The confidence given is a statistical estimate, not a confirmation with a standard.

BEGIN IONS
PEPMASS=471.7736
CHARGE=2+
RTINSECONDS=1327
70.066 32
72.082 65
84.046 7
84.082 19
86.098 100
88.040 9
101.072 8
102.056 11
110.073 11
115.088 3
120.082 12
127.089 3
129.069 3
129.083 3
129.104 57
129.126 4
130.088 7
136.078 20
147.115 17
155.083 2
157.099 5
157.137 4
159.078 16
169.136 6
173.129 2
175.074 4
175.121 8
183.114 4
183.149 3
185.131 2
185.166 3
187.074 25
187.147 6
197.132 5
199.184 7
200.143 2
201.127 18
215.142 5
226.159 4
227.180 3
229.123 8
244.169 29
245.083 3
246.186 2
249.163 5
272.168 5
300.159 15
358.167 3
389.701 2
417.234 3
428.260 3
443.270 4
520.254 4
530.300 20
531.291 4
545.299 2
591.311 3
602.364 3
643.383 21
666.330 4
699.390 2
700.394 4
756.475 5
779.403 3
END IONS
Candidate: DALLSAQPK
Match confidence: confident, 99%
Runners-up: none
Modifications: none
Chemical formula: C41H71N11O14
Calculated mass: 941.5182 Da
Precursor error: +15.3 ppm
Cleavages seen: 6 of 8
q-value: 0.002
Taxon: Homo sapiens
Precursor neutral mass: 941.533 Da
Residues the ladder does not order: D1-A2, A6-Q7
Assignments:
147.12: y1 +K
244.17: y2 +P
443.27: y4 +AQ
530.30: y5 +S
643.38: y6 +L
756.48: y7 +L
187.07: b2 +DA
300.16: b3 +L
129.10: y1-H2O
130.09: y1-NH3
226.16: y2-H2O
779.40: b8-NH3
88.04: a1
159.08: a2
272.17: a3
157.14: int AL-CO
183.11: int LS-H2O
185.13: int AL
199.18: int LL-CO
201.13: int LS
227.18: int LL
70.07: imm. P
84.05: imm. Q-NH3
84.08: imm. K-NH3
86.10: imm. L/I
101.07: imm. Q

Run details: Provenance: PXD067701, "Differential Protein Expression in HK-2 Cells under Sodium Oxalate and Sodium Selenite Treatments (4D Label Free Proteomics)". Species: Homo sapiens. Conditions of this sample: strain: HK-2; material: cells; treatment: sodium oxalate. The digest was prepared with trypsin. MS instrument: Q Exactive | fragmentation: HCD.